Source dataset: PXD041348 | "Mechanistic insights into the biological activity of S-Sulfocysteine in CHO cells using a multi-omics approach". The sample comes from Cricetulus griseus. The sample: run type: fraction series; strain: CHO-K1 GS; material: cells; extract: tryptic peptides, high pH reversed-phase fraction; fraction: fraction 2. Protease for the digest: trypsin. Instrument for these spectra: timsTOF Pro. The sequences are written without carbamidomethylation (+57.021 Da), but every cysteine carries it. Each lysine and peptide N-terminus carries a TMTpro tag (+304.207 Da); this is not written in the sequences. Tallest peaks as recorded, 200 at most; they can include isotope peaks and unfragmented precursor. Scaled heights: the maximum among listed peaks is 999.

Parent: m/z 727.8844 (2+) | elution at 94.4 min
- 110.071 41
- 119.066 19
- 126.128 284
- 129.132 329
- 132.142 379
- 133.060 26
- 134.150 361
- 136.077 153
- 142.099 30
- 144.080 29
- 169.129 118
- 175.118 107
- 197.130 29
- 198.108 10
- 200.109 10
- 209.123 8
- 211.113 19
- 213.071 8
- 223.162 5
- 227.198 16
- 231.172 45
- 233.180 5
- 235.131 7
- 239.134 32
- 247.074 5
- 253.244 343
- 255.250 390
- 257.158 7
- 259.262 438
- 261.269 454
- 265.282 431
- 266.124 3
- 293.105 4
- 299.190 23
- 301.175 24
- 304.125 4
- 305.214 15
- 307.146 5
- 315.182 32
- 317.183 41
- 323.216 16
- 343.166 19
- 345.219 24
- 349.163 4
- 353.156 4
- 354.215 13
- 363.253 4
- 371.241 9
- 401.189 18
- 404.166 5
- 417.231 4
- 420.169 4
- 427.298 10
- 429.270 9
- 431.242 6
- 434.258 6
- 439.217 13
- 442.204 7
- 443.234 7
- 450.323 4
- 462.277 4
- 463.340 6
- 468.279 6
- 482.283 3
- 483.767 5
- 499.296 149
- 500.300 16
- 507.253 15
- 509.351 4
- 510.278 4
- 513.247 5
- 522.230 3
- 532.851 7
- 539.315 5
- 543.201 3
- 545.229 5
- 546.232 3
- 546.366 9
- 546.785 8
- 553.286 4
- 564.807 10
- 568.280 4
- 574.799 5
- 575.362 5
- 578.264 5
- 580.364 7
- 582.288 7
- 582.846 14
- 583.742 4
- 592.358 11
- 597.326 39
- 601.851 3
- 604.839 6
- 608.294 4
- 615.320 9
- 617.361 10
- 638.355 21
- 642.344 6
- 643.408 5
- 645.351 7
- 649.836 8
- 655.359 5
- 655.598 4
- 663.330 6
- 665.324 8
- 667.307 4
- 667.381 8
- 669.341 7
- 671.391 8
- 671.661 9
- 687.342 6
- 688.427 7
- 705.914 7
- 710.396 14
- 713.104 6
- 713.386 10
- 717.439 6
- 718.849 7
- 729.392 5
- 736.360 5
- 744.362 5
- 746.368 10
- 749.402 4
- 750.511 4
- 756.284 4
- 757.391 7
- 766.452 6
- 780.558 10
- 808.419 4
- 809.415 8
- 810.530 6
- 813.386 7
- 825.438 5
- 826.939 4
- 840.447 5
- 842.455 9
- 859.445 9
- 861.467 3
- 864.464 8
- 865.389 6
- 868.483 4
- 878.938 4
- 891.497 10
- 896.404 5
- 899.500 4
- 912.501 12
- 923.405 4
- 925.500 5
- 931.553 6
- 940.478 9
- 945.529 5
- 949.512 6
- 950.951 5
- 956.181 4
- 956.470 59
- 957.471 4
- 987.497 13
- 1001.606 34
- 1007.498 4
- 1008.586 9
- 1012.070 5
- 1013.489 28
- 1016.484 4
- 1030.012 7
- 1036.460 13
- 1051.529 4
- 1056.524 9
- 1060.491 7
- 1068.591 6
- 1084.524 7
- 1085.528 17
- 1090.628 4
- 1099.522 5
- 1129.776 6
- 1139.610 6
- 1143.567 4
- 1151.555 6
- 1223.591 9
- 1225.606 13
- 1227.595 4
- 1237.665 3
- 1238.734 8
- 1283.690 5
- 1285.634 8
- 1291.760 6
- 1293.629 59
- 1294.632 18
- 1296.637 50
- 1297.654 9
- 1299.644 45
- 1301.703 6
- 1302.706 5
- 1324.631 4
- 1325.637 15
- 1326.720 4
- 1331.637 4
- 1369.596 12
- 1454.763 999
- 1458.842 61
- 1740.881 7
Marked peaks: tag reporter = 126.13; tag reporter = 129.13; tag reporter = 132.14; tag reporter = 134.15; Imm-Y = 136.08; y1 = 175.12; y2-NH3 = 257.16; intact tag = 305.21; y3-NH3 = 354.22; y3 = 371.24; b1 = 468.28; y5 = 499.30; y5+i = 500.30; b2 = 597.33; b3 = 710.40; y8-H2O = 840.45; b5 = 956.47; b5+i = 957.47; y9 = 987.50; b6 = 1013.49; a7 = 1056.52; b7 = 1084.52; prec = 1454.76
Possible identities:
* YEIMDGAPVR, probability 90%
Modifications: only the fixed ones
Formula: C58[13C]7H104N14[15N]2O19S
Calculated mass: 1453.7560 Da
Precursor mass error: -1.2 ppm
Intensity explained: 44%
Backbone bonds with an ion: 7 of 9
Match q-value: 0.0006
Protein: VPS26 retromer complex component B (Vps26b, G3GTV9)
Residues whose order the peaks leave open: M4-D5, P8-V9